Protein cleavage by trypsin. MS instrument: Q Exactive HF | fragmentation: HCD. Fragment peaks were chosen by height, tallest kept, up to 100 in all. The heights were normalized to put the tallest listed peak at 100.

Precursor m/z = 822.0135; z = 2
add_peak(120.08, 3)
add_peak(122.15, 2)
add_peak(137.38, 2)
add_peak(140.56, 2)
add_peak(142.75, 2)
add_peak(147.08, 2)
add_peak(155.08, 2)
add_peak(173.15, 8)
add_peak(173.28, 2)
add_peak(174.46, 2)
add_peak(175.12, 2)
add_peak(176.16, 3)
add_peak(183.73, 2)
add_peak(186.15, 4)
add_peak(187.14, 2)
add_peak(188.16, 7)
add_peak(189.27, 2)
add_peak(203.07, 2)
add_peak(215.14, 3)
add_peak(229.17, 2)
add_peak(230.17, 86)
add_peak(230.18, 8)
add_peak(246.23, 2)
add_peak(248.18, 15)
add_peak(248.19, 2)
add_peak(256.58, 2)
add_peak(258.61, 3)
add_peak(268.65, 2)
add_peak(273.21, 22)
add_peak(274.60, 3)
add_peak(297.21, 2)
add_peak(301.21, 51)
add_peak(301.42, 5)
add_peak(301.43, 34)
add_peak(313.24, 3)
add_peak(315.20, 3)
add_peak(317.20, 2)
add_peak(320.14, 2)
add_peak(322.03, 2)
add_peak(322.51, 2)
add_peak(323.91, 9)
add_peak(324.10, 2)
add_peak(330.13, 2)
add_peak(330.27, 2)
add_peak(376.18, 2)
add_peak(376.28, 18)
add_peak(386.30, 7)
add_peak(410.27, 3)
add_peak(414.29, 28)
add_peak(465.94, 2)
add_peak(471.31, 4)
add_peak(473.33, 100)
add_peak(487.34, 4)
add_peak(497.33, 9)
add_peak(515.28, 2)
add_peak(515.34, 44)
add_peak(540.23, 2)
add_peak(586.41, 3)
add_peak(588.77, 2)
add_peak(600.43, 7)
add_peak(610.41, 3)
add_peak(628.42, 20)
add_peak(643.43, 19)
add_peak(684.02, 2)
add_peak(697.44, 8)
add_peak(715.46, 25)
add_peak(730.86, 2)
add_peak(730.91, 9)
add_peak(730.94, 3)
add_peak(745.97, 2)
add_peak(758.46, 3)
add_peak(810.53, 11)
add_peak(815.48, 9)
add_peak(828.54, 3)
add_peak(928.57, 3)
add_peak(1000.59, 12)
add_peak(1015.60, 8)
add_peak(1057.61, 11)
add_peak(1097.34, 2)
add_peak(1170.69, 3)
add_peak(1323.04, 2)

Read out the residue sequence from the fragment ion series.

Precursor m/z 822.0135 at 2+ works out to 1642.012 Da neutral mass.

With water plus a proton (19.018) as the starting point, the y ladder from the C-terminus reads:
y1 376.28: +357.26 = K(+229.16)
y2 473.33: +97.05 = P
y3 586.41: +113.08 = L/I
y4 643.43: +57.02 = G
y5 758.46: +115.03 = D
y6 815.48: +57.02 = G
y7 928.57: +113.09 = L/I
y8 1015.60: +87.03 = S
Whole peptide (MH+) minus the last y ion: 627.42 = a stretch of undetermined residues

In the b series, reading runs from the N-terminus and begins at a proton (1.007):
b1 301.21: +300.20 = A with the terminal +229.16
b2 414.29: +113.08 = L/I
b3 515.34: +101.05 = T
b4 628.42: +113.08 = L/I
b5 715.46: +87.04 = S
b6 828.54: +113.08 = L/I
b8 1000.59: +172.05 = a gap that fits D + G (order open)
b9 1057.61: +57.02 = G
b10 1170.69: +113.08 = L/I
Delta mass, final b ion to full peptide (MH+ minus water): 454.32 = a gap that fits K(+229.16) + P (order open)

Matched peptide: (tmt)-ALTISIGDGLPK(tmt). Calculated mass: 1642.007 Da. Telling L from I takes more than these masses.

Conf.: 0.99
Fragment annotation:
internal LT-CO	187.14
internal LT	215.14
intact tag	230.17
a1	273.21
b1	301.21
y1	376.28
a2	386.30
b2	414.29
y2	473.33
a3	487.34
b3-H2O	497.33
b3	515.34
y3	586.41
a4	600.43
b4-H2O	610.41
b4	628.42
y4	643.43
b5-H2O	697.44
b5	715.46
y5	758.46
b6-H2O	810.53
y6	815.48
b6	828.54
y7	928.57
b8	1000.59
y8	1015.60
b9	1057.61
b10	1170.69